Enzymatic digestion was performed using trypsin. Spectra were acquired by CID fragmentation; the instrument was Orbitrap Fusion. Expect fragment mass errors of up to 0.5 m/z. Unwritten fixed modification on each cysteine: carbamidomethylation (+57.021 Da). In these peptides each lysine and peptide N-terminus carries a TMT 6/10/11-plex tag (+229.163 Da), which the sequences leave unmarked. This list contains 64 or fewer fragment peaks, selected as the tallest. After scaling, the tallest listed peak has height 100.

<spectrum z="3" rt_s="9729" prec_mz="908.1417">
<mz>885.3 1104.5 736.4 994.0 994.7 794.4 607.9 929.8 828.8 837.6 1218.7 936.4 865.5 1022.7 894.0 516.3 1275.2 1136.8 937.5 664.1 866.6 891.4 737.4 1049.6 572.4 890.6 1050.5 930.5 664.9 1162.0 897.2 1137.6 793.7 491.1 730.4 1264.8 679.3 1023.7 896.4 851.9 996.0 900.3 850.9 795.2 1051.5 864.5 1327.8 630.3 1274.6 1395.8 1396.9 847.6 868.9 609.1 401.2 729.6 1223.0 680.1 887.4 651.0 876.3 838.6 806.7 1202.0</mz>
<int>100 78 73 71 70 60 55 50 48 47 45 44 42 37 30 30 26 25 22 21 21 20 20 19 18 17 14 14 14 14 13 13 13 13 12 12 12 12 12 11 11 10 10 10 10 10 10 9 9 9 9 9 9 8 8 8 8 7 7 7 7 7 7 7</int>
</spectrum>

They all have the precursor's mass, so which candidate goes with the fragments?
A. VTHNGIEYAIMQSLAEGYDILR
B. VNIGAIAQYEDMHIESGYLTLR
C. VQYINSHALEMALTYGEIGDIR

A fits best.

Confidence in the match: very strong
Peak assignments: 401.2 = y3 | 516.3 = y4 | 679.3 = y5 | 736.4 = y6 | 865.5 = y7 | 936.4 = y8 | 1049.6 = y9 | 1264.8 = y11 | 1395.8 = y12 | 572.4 = b8(2+) | 607.9 = b9(2+) | 1327.8 = b10 | 730.4 = b11(2+) | 794.4 = b12(2+) | 837.6 = b13(2+) | 894.0 = b14(2+) | 929.8 = b15(2+) | 994.0 = b16(2+) | 1022.7 = b17(2+) | 1104.5 = b18(2+) | 1162.0 = b19(2+) | 1274.6 = b21(2+) | 737.4 = y6 13C | 866.6 = y7 13C | 937.5 = y8 13C | 1050.5 = y9 13C | 1396.9 = y12 13C